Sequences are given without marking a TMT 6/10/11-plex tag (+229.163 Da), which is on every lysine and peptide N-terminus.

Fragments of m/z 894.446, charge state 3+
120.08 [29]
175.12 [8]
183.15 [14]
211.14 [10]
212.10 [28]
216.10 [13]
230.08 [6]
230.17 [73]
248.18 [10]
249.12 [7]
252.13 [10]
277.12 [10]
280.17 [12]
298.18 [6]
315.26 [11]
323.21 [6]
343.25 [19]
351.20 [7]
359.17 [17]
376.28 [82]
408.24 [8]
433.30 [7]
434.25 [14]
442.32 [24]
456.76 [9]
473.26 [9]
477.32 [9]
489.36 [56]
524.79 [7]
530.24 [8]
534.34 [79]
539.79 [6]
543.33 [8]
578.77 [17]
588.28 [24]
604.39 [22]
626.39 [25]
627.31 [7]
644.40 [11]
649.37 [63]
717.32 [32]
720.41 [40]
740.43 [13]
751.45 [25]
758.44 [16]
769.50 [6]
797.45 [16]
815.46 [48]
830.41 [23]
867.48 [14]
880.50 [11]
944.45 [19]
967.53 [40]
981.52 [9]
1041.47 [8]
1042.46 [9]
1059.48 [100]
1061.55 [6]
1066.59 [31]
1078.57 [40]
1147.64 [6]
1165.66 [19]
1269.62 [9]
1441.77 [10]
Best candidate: QDDELNDPLSQMVSEFDLK
How sure: probable
Elemental formula: C110[13C]8H187N25[15N]2O41S; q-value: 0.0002
What each peak is: 120.08 -> immonium F | 230.17 -> cleaved tag | 280.17 -> internal-PLS-H2O | 298.18 -> internal-PLS | 376.28 -> y1+ | 473.26 -> b2+ | 489.36 -> y2+ | 524.79 -> y7-H2O++ | 588.28 -> b3+ | 604.39 -> y3+ | 717.32 -> b4+ | 751.45 -> y4+ | 830.41 -> b5+ | 880.50 -> y5+ | 944.45 -> b6+ | 967.53 -> y6+ | 1041.47 -> b7-H2O+ | 1042.46 -> b7-NH3+ | 1059.48 -> b7+ | 1066.59 -> y7+ | 1269.62 -> b9+

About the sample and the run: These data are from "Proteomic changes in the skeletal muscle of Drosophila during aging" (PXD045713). Source organism: Drosophila melanogaster. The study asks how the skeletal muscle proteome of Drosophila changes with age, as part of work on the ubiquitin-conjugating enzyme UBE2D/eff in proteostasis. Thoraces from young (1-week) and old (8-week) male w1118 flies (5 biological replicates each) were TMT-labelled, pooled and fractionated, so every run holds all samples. Experimental condition: run type: fraction series; strain: w1118; material: thorax (skeletal muscle), male; mixed conditions: age 1 week and 8 weeks; fraction: 11. Peptides were produced with trypsin as the protease. For these measurements the instrument was Orbitrap Fusion and fragmentation was done by HCD.